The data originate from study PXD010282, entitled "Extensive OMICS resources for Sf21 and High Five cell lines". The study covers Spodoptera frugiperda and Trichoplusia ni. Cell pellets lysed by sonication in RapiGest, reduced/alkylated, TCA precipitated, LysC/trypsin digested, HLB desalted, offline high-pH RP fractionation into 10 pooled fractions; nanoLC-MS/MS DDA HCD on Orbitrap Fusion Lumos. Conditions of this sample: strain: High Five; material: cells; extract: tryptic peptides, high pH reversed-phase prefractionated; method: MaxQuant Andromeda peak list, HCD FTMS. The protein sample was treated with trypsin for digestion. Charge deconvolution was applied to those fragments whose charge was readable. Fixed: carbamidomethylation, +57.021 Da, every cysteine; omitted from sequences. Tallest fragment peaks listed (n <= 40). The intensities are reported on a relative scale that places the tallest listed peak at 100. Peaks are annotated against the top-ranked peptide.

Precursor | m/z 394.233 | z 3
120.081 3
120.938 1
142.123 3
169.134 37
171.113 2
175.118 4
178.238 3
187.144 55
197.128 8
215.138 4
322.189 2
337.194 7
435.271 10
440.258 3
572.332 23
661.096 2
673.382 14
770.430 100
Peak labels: 770.430 -> y6, 187.144 -> a2, 572.332 -> y4, 673.382 -> y5, 435.271 -> y3, 197.128 -> b2-H2O, 337.194 -> y5++, 175.118 -> y1, 215.138 -> b2, 120.081 -> immonium F, 322.189 -> y2
Putative IDs:
* TLPVPTHLFR, 99%
Mods: none | Chemical formula: C56H89N15O13 | Monoisotopic mass: 1179.6764 Da | Matched intensity: 81% | Cleavages seen: 7 of 9 | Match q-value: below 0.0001 | Observed mass: 1179.677 Da